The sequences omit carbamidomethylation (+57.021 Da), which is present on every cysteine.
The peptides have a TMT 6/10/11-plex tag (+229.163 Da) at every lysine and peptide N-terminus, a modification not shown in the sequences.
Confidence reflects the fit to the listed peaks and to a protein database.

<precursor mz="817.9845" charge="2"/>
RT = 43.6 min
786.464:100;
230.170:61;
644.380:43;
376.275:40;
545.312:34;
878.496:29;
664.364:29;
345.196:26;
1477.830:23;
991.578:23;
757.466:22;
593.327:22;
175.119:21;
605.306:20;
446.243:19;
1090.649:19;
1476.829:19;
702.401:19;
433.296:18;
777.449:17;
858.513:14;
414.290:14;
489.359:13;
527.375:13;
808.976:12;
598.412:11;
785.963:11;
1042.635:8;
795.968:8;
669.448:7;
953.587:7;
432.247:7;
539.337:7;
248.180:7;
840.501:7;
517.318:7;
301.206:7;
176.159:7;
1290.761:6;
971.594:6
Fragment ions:
376.275: y1
433.296: y2
593.327: y3
664.364: y4
777.449: y5
878.496: y6
991.578: y7
1090.649: y8
1290.761: y10
345.196: b1
446.243: b2
545.312: b3
644.380: b4
757.466: b5
858.513: b6
971.594: b7
1042.635: b8
840.501: b6-H2O
953.587: b7-H2O
517.318: a3
808.976: prec-H2O++
230.170: tag ion
Rank 1: DTVVLTLACGK
Reliability: near certain
Elemental formula: C66[13C]8H129N15[15N]2O21S; Bonds covered: 10 of 10; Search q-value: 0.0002; Order not shown by the fragments: none

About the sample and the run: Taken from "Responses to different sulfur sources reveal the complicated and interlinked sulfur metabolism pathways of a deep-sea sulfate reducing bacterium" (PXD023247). The analysed material came from Oceanidesulfovibrio marinus. Conditions of this sample: run type: fraction series; strain: CS1; material: cells. The protease here was trypsin. MS2 spectra: HCD, acquired on Q Exactive Plus.